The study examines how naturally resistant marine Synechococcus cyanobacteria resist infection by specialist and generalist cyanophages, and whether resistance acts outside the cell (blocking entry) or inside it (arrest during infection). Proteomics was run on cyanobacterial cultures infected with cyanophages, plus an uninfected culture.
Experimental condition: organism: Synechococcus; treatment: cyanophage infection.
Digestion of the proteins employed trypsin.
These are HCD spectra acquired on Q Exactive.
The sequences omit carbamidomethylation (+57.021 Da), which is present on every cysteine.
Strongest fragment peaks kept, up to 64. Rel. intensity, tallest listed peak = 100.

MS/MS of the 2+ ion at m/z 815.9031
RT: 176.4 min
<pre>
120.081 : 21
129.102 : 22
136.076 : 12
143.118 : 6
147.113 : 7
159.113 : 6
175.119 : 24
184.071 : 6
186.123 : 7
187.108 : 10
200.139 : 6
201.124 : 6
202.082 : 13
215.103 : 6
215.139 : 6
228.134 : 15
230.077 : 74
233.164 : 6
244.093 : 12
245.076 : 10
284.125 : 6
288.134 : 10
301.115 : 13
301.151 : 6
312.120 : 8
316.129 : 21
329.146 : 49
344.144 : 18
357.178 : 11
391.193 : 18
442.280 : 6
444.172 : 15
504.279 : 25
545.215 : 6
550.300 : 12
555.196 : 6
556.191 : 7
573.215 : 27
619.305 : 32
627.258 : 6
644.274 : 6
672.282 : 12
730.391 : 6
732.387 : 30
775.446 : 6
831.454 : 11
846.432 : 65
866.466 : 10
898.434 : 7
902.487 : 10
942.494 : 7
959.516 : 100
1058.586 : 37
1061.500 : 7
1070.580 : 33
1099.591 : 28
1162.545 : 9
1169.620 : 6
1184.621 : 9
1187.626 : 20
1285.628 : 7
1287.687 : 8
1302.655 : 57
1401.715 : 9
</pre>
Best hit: NDVDEVLNLDLSER
Confidence: secure
Also possible: n/a
Modifications: none
Formula: C67H111N19O28
Calculated mass: 1629.7846 Da
Share of listed intensity explained: 67%
Bond coverage: 11 of 13
Observed mass: 1629.792 Da
Peptide ends: one end was not made by the enzyme
Order taken from the database: N1-D2, S12-E13
Interpreted peaks: {"y8": 959.516, "b2": 230.077, "y7": 846.432, "y11": 1302.655, "b3": 329.146, "y9": 1058.586, "y5": 619.305, "y6": 732.387, "b5": 573.215, "y4": 504.279, "y1": 175.119, "y10": 1187.626, "y3": 391.193, "int. VDE": 344.144, "b4": 444.172, "int. LN": 228.134, "a2": 202.082, "b6": 672.282, "int. DE": 245.076, "int. DV-CO": 187.108, "y12": 1401.715, "b3-NH3": 312.120, "b5-NH3": 556.191, "y11-NH3": 1285.628, "y8-NH3": 942.494, "y10-H2O": 1169.620, "int. LS": 201.124, "int. LN-CO": 200.139, "int. DV": 215.103, "a3": 301.151}